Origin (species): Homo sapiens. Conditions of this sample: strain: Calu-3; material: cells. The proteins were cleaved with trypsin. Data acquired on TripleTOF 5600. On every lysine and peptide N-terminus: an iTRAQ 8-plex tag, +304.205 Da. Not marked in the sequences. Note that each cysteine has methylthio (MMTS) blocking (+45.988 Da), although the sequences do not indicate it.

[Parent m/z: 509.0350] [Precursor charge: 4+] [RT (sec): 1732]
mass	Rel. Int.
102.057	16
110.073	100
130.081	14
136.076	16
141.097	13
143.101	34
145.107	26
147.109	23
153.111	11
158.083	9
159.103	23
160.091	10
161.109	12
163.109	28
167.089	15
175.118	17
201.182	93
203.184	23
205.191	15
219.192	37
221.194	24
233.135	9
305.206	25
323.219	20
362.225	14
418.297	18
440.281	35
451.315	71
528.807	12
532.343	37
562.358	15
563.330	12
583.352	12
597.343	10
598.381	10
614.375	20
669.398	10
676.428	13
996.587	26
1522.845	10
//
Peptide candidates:
* RLHGLDEEAEQK (confidence 0.90)
Chemical formula: C73[13C]14H145N25[15N]2O28
Precursor mass error: -2.6 ppm
Share of listed intensity explained: 24%
Backbone bonds with an ion: 3 of 11
Protein's organism: Homo sapiens
Stretches of unproven order: R1-D6, E8-Q11
Peaks accounted for: 110.073 immonium H; 451.315 y(1); 996.587 b(6); 562.358 y(2)-NH3; 563.330 b(7)++